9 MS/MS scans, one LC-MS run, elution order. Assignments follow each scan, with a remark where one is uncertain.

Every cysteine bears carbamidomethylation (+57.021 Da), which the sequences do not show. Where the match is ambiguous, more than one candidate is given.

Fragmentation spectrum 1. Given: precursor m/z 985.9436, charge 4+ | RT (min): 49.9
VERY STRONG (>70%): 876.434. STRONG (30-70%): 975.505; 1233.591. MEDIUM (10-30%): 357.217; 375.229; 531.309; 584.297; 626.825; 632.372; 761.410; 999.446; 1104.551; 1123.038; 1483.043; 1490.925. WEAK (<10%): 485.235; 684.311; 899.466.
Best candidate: VQGEAVSNIQENTQT(ph)PTVQEESEEEEVDETGVEVK
P(correct): 45%
Also possible: VQGEAVSNIQENTQTPTVQEES(ph)EEEEVDETGVEVK (confidence 15%); VQGEAVS(ph)NIQENTQTPTVQEESEEEEVDETGVEVK (confidence 10%); VQGEAVSNIQENT(ph)QTPTVQEESEEEEVDETGVEVK (confidence 10%); other (confidence 20%)
Localization is not certain.
Observed mass: 3939.745 Da
Peaks accounted for (first sequence): 375.229 is y3; 531.309 is y5; 632.372 is y6; 761.410 is y7; 876.434 is y8; 975.505 is y9; 1104.551 is y10; 1233.591 is y11; 485.235 is b5; 584.297 is b6; 357.217 is y3-H2O

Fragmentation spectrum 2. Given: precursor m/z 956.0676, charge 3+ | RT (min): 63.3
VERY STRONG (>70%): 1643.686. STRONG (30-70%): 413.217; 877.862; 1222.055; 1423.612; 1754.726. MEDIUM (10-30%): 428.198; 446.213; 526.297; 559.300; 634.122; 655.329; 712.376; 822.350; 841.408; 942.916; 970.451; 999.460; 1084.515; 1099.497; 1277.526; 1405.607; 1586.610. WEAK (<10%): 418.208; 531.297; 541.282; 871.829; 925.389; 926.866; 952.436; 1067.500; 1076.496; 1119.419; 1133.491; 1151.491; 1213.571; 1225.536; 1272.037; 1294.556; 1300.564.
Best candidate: VQS(ph)GMGLILQGYES(ph)GSEEEGEIHEK
P(correct): 25%
Also possible: VQSGMGLILQGYES(ph)GS(ph)EEEGEIHEK (confidence 15%); VQSGMGLILQGY(ph)ES(ph)GSEEEGEIHEK (confidence 15%); VQS(ph)GMGLILQGYESGS(ph)EEEGEIHEK (confidence 15%); other (confidence 30%)
Localization is not certain.
Observed mass: 2865.181 Da
Peaks accounted for (first sequence): 413.217 is y3; 526.297 is y4; 655.329 is y5; 712.376 is y6; 841.408 is y7; 970.451 is y8; 1099.497 is y9; 952.436 is y8-H2O; 1225.536 is y11-H2O; 871.829 is y15-NH3^2+; 1133.491 is y20-H2O^2+

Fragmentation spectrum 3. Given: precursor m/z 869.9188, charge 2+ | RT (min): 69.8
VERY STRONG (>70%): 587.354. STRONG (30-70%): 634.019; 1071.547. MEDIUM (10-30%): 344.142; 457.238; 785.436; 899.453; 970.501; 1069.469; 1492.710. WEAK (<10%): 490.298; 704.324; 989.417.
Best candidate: LDLDLTADS(ph)QPPVFK
P(correct): 90%
Also possible: nothing close
Error: +0.2 ppm; Observed mass: 1737.823 Da; Residues the ladder does not order: L1-D4, L5-Q10, P12-K15
Peaks accounted for: 490.298 is y4; 587.354 is y5; 457.238 is b4; 899.453 is y8-H3PO4; 970.501 is y9-H3PO4; 1071.547 is y10-H3PO4; 1492.710 is y13-H2O; 344.142 is int. DLD

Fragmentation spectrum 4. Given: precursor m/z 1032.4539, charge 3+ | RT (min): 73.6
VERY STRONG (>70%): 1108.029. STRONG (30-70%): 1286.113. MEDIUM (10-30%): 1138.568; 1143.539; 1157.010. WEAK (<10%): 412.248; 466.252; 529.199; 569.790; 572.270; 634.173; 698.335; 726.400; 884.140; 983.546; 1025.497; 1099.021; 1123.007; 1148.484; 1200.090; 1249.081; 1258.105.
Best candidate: GSALGDLAPS(ph)RPPSFS(ph)PCPAEDLFPGHR
P(correct): 25%
Also possible: GSALGDLAPSRPPS(ph)FS(ph)PCPAEDLFPGHR (confidence 20%); GSALGDLAPS(ph)RPPS(ph)FSPCPAEDLFPGHR (confidence 5%); other (confidence 50%)
Localization is not certain.
Observed mass: 3094.340 Da
Peaks accounted for (first sequence): 466.252 is y4; 726.400 is y6; 1138.568 is y10; 569.790 is y10^2+; 698.335 is y12^2+; 1148.484 is y19-H2O^2+; 1157.010 is y20-H3PO4^2+; 1249.081 is y22-H3PO4^2+

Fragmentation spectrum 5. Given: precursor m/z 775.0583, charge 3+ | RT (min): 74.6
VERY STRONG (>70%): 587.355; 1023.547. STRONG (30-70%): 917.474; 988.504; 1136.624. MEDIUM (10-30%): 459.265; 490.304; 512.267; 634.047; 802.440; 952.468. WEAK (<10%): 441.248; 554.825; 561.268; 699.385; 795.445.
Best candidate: VS(ph)LERLDLDLTADSQPPVFK
P(correct): 90%
Also possible: nothing close
Error: +1.0 ppm; Observed mass: 2322.153 Da; Residues the ladder does not order: V1-D9, L10-T11, S14-Q15, P17-K20
Peaks accounted for: 490.304 is y4; 587.355 is y5; 802.440 is y7; 917.474 is y8; 988.504 is y9; 561.268 is b9^2+; 795.445 is b7-H3PO4; 1023.547 is b9-H3PO4; 512.267 is b9-H3PO4^2+; 1136.624 is b10-H3PO4; 441.248 is int. PPVF

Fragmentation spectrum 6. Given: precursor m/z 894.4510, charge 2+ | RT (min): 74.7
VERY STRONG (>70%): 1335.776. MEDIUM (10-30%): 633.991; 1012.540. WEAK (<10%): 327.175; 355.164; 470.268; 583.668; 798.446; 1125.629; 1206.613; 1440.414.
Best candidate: DAS(ph)VPLIDVTNLPTPR
P(correct): 90%
Also possible: nothing close
Error: +0.5 ppm; Observed mass: 1786.887 Da; Residues the ladder does not order: D1-V4, P5-L6, D8-V9, T10-L12, P13-R16
Peaks accounted for: 470.268 is y4; 798.446 is y7; 1012.540 is y9; 1125.629 is y10; 1335.776 is y12; 355.164 is b4-H3PO4

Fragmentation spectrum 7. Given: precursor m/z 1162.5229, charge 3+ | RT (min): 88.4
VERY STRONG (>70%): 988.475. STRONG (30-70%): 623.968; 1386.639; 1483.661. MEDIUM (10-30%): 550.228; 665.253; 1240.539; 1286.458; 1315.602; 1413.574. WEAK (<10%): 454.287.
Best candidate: LTPRPS(ph)PSPMIESTPMSIAGDAT(ph)PLLDEMDR
P(correct): 10%
Also possible: LTPRPSPS(ph)PMIESTPMSIAGDAT(ph)PLLDEMDR (confidence 10%); LTPRPS(ph)PSPMIEST(ph)PMSIAGDATPLLDEMDR (confidence 5%); LTPRPSPS(ph)PMIEST(ph)PMSIAGDATPLLDEMDR (confidence 5%); other (confidence 70%)
Localization is not certain.
Observed mass: 3484.547 Da
Peaks accounted for (first sequence): 550.228 is y4; 665.253 is y5; 988.475 is y8; 1240.539 is y10; 1386.639 is b12

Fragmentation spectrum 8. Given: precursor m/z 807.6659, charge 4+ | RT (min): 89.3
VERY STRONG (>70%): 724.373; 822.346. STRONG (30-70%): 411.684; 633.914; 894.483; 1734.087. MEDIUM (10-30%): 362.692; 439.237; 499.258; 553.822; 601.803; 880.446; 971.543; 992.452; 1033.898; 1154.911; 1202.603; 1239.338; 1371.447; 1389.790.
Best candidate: S(ph)PSRDKAVAVFYTIVTPLLNPFIYS(ph)LR
P(correct): 25%
Also possible: S(ph)PSRDKAVAVFYTIVTPLLNPFIY(ph)SLR (confidence 20%); SPS(ph)RDKAVAVFYTIVTPLLNPFIY(ph)SLR (confidence 10%); other (confidence 45%)
Localization is not certain.
Observed mass: 3226.634 Da
Peaks accounted for (first sequence): 1202.603 is y9; 601.803 is y9^2+; 822.346 is b7; 411.684 is b7^2+; 992.452 is b9; 1389.790 is y24-H3PO4^2+; 724.373 is b7-H3PO4; 362.692 is b7-H3PO4^2+; 894.483 is b9-H3PO4

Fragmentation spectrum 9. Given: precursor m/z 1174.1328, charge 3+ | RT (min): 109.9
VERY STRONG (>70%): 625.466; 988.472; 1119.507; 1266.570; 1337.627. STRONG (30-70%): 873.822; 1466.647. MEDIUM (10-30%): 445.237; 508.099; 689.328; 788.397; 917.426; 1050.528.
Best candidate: (pyro)-QQFHS(ph)KPVDS(ph)DSDDDPLEAFMAEVEDQAAR
P(correct): 30%
Also possible: (pyro)-QQFHS(ph)KPVDSDS(ph)DDDPLEAFMAEVEDQAAR (confidence 30%); (pyro)-QQFHSKPVDS(ph)DS(ph)DDDPLEAFMAEVEDQAAR (confidence 25%)
Localization is not certain.
Observed mass: 3519.377 Da
Peaks accounted for (first sequence): 689.328 is y6; 788.397 is y7; 917.426 is y8; 988.472 is y9; 1119.507 is y10; 1266.570 is y11; 1337.627 is y12; 1466.647 is y13; 873.822 is b15-H3PO4^2+

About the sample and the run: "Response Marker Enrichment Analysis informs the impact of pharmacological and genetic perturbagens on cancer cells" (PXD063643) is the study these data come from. The sample was taken from Homo sapiens. This study builds and validates an enrichment method, Response Marker Enrichment Analysis, for inferring the effects of drugs on cancer cells from proteomics data. In this phosphoproteomics set, three acute myeloid leukaemia cell lines (P31/FUJ, MV4-11, HL-60) were treated with cytarabine for 2, 6 or 24 hours or left as controls, in triplicate, to build compound activity marker signatures. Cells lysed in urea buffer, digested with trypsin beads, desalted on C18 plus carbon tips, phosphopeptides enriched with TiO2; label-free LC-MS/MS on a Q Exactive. Sample details: strain: MV4-11; material: acute myeloid leukaemia cell line cells; health: acute myeloid leukaemia; treatment: cytarabine; dose: 2 µM; time: 24 h; extract: phosphopeptide enrichment (TiO2). Peptides were produced with trypsin as the protease. The instrument used was Q Exactive.